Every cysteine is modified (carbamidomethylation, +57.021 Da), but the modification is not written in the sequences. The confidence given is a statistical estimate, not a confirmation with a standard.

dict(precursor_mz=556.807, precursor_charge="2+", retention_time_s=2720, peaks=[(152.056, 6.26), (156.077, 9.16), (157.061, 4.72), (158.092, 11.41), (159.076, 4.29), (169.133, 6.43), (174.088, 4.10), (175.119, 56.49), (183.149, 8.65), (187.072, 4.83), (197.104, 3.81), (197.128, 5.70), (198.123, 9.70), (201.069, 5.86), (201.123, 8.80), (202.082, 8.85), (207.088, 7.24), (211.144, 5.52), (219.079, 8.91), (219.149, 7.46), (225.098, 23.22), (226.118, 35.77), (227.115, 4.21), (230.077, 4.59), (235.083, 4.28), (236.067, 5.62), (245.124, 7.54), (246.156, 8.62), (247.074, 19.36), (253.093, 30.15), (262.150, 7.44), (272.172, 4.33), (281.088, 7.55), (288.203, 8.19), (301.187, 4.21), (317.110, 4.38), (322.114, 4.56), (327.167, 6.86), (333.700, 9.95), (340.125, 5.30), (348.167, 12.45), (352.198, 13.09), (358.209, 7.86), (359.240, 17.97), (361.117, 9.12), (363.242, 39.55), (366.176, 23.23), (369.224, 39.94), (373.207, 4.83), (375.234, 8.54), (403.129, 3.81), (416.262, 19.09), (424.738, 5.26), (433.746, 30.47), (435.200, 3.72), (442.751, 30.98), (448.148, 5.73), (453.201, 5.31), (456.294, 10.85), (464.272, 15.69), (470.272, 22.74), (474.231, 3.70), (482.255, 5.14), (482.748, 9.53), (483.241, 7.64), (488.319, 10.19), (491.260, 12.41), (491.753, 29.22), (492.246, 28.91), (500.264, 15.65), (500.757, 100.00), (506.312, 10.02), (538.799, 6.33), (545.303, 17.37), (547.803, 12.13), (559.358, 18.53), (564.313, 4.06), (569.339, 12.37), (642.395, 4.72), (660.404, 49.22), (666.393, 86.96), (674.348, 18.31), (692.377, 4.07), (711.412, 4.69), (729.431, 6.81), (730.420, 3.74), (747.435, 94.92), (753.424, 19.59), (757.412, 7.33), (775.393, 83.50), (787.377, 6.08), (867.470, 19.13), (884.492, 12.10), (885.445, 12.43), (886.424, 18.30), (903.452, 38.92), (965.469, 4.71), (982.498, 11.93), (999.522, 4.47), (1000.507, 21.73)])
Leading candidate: IDHSTAILSR
Posterior probability: 0.99
Mods: none
Elemental formula: C47H81N15O16
Calculated monoisotopic mass: 1111.5986 Da
Bonds covered: 9 of 9
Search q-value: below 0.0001
Protein's organism: Ruegeria pomeroyi
Neutral mass: 1111.599 Da
Order not fixed by the main ion series: none
Fragment annotation: 158.09 -> y1-NH3; 175.12 -> y1; 201.12 -> a2; 245.12 -> y2-NH3; 262.15 -> y2; 322.11 -> int DHS-H2O; 340.13 -> int DHS; 348.17 -> b3-H2O; 358.21 -> y3-NH3; 366.18 -> b3; 373.21 -> int STAI; 375.23 -> y3; 433.75 -> y8-H2O 2+; 435.20 -> b4-H2O; 442.75 -> y8 2+; 488.32 -> y4; 491.26 -> y9-H2O 2+; 491.75 -> y9-NH3 2+; 500.26 -> y9 2+; 547.80 -> p-H2O 2+; 559.36 -> y5; 642.40 -> y6-H2O; 660.40 -> y6; 729.43 -> y7-H2O; 747.44 -> y7; 867.47 -> y8-NH3; 884.49 -> y8; 982.50 -> y9-NH3; 999.52 -> y9
Probable second peptide in the scan: IPQTEEGIAR/2 at m/z 557.30, with 211.14 -> b2; 246.16 -> y2; 359.24 -> y3; 416.26 -> y4; 545.30 -> y5; 674.35 -> y6; 775.39 -> y7; 903.45 -> y8; 1000.51 -> y9

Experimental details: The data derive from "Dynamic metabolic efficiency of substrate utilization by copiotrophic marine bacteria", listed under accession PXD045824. The study covers Alteromonas macleodii and Ruegeria pomeroyi DSS-3. Proteolytic enzyme: trypsin. Instrument | Orbitrap Fusion.